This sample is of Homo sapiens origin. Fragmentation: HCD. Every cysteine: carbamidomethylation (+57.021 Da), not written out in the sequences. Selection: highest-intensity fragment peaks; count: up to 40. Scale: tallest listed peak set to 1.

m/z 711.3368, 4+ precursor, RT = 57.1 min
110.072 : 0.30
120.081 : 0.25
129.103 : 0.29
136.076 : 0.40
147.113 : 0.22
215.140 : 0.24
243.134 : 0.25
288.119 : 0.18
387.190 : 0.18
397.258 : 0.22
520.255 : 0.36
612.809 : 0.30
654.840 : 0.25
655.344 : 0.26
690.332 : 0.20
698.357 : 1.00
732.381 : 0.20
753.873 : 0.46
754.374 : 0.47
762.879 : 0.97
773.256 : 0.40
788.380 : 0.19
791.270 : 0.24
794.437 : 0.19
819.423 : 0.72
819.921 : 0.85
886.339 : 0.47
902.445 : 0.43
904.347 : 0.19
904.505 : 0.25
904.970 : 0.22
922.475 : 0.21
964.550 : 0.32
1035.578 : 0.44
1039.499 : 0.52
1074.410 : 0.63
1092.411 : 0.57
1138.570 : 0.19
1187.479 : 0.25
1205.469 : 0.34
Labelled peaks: 147.113 y1 +K | 397.258 y3 +HI | 902.445 y7 | 1039.499 y8 +H | 520.255 y8 2+ | 1138.570 y9 +V | 654.840 y11 2+ +GL | 698.357 y12 2+ +S | 762.879 y13 2+ +E | 819.423 y14 2+ +L | 791.270 b6 | 904.347 b7 +L | 1092.411 b9 +MG | 129.103 y1-H2O | 753.873 y13-H2O 2+ | 773.256 b6-H2O | 886.339 b7-H2O | 1074.410 b9-H2O | 215.140 int(LE-CO) | 243.134 int(LE) | 387.190 int(LESG) | 110.072 imm. H | 120.081 imm. F | 136.076 imm. Y | 655.344 y11 2+ 13C | 754.374 y13-H2O 2+ 13C | 819.921 y14 2+ 13C
Peptide candidates:
* EYMDHDLMGLLESGLVHFNEN(deam)HIK [low]
* EYMDHDLMGLLESGLVHFN(deam)ENHIK [very low]
Positional isomers that this scan does not fully resolve.
From protein: Cyclin-dependent kinase 13 (CDK13, Q14004); Residues: 792-815; Neutral mass: 2841.318 Da